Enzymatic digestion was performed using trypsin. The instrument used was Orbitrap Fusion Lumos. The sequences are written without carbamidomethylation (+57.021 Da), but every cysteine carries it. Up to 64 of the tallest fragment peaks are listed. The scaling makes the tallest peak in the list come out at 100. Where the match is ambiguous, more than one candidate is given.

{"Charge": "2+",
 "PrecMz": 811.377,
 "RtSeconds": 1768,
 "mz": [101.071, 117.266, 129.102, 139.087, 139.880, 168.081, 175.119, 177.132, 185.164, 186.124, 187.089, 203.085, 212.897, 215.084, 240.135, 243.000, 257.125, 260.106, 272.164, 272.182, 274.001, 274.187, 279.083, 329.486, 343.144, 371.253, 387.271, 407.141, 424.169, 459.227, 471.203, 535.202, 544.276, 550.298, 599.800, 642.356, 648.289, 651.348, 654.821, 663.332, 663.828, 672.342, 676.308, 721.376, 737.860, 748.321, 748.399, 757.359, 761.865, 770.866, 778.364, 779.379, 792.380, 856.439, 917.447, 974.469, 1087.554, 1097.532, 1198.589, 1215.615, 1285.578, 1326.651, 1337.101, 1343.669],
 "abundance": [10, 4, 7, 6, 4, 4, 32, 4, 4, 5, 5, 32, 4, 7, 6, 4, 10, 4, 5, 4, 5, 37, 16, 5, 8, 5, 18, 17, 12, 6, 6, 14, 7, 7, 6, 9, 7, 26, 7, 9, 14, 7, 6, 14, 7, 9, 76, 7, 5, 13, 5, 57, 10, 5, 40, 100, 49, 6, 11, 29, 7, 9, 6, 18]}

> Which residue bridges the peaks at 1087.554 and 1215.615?
Difference 128.061, in line with glutamine (Q) (residue mass 128.059).

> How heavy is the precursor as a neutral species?
Neutral mass: 1620.739 Da; formula: (m/z − 1.00728) × 2.

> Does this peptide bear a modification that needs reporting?
Yes, the following: oxidation on M1.

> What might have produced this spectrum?
M[+15.9949]MQQLGHETFEVR - 90%; alternatively MM[+15.9949]QQLGHETFEVR - 5%

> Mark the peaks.
y8	974.469
parent-CH4SO^2	779.379
y9	1087.554
y7	917.447
y2	274.187
y1	175.119
y10	1215.615
y5	651.348
y11	1343.669
b3	407.141
b2	279.083
y11-NH3^2	663.828
b4	535.202
y10-NH3	1198.589
Imm-Q	101.071
int(QQ)	257.125
y11-H2O^2	663.332
y11-NH3	1326.651
b3-CH4SO	343.144
y9^2	544.276
y4	550.298
b5	648.289
y11^2	672.342
y12^2	737.860
b2-CH4SO	215.084
y10-NH3^2	599.800
y7^2	459.227
b4-CH4SO	471.203
b7-CH4SO	778.364
int(MQ)	260.106

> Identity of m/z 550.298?
m/z: 550.298 | Ion: y4 | Description: the last 4 residues (FEVR), charge 1+

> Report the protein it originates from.
Pyridoxal 5'-phosphate synthase subunit PdxT (pdxT, A0A2D3L6E1), residues 18 to 30.

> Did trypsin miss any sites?
No.

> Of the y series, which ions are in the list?
y1, y2, y4, y5, y7, y8, y9, y10, y11 and y12.